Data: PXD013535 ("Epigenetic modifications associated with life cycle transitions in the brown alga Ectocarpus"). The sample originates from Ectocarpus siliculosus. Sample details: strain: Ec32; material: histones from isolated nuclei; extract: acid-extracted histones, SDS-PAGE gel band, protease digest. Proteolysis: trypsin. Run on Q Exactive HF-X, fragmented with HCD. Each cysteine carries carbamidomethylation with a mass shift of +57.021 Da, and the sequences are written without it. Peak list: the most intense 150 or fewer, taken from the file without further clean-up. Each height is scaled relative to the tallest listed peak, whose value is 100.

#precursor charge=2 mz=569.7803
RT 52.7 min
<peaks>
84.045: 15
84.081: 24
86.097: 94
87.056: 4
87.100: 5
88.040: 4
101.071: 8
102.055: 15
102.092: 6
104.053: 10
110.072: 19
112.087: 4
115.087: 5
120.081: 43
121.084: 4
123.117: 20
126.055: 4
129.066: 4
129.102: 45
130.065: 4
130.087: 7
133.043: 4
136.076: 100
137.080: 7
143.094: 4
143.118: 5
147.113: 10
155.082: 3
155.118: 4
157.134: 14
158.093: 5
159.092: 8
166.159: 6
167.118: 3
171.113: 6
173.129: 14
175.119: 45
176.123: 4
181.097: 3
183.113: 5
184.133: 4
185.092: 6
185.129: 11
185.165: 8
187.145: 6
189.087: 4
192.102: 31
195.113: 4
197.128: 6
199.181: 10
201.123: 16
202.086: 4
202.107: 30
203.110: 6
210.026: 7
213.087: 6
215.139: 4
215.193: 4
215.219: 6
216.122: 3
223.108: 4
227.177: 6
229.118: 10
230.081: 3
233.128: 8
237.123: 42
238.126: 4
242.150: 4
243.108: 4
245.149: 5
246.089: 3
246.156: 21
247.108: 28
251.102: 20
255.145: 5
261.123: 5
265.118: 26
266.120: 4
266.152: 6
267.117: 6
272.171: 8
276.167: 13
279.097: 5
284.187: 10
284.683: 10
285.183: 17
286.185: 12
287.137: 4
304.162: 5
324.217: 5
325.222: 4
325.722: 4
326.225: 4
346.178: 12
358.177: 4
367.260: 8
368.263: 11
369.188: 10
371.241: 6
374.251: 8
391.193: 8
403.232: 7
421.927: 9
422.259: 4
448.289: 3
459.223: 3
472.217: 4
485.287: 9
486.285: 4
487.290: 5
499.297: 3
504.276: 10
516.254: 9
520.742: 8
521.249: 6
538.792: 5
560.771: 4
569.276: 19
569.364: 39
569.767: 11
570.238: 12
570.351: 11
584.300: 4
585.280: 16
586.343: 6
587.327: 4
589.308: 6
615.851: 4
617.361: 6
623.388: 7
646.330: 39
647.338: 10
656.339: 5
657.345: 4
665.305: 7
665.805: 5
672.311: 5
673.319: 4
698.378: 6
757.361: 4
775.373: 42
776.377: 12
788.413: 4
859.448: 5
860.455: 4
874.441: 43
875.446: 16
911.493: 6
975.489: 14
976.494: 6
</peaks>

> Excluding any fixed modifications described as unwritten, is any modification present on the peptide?
No, there is none to report.

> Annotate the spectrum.
84.045 immonium E-H2O, 102.055 immonium E, 112.087 immonium R-NH3, 136.076 immonium Y, 137.080 immonium Y isotope, 158.093 y1-NH3, 159.092 immonium W, 175.119 y1, 176.123 y1 isotope, 237.123 a2, 238.126 a2 isotope, 247.108 b2-H2O, 265.118 b2, 266.120 b2 isotope, 287.137 y2-NH3, 304.162 y2, 346.178 b3-H2O, 403.232 y3, 472.217 int(VEGW), 560.771 prec-H2O++, 589.308 y4, 646.330 y5, 647.338 y5 isotope, 757.361 y6-H2O, 775.373 y6, 776.377 y6 isotope, 874.441 y7, 875.446 y7 isotope, 975.489 y8, 976.494 y8 isotope

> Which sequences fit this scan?
YTVEGWVER
Certainty: very high

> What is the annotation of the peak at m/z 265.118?
m/z 265.118 represents b2, namely the first 2 residues (YT), charge 1+.

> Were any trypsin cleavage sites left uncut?
The peptide contains none.

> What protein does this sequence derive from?
Uncharacterized protein (Esi_0041_0039, D8LMS5), residues 569 to 577; number of other genes with the same peptide: 2.

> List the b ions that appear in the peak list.
b2.